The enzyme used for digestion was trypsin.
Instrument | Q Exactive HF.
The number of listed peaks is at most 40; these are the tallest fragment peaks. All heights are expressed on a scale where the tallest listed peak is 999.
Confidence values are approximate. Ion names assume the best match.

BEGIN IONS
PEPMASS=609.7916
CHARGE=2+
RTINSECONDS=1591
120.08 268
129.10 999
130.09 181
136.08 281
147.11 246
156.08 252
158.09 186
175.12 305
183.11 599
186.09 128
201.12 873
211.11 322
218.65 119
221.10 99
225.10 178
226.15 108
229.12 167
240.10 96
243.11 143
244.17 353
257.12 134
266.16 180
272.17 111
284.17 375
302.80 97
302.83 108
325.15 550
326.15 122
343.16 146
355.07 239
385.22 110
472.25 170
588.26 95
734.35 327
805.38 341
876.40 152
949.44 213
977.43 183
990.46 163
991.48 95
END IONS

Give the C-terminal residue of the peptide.
K = lysine.

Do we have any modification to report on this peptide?
No, none to report.

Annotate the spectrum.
{"y1-18": 129.10, "a2": 201.12, "b3-18": 325.15, "y2": 284.17, "y7": 805.38, "y6": 734.35, "b2-18": 211.11, "imm F": 120.08, "y1": 147.11, "int. NA-28": 158.09, "y1-17": 130.09, "y2-18": 266.16, "y4": 472.25, "b2": 229.12, "y9": 990.46, "y8": 876.40, "b3": 343.16, "int. NAA": 257.12, "int. NA": 186.09, "int. STH": 326.15, "y3": 385.22}

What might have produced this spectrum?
{"EVNAAFDSTHK": "99%"}

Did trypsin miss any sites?
Zero missed sites.

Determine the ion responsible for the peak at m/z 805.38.
The m/z 805.38 peak is y7, meaning the last 7 residues (AFDSTHK), charge 1+.

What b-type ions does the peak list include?
b2 and b3.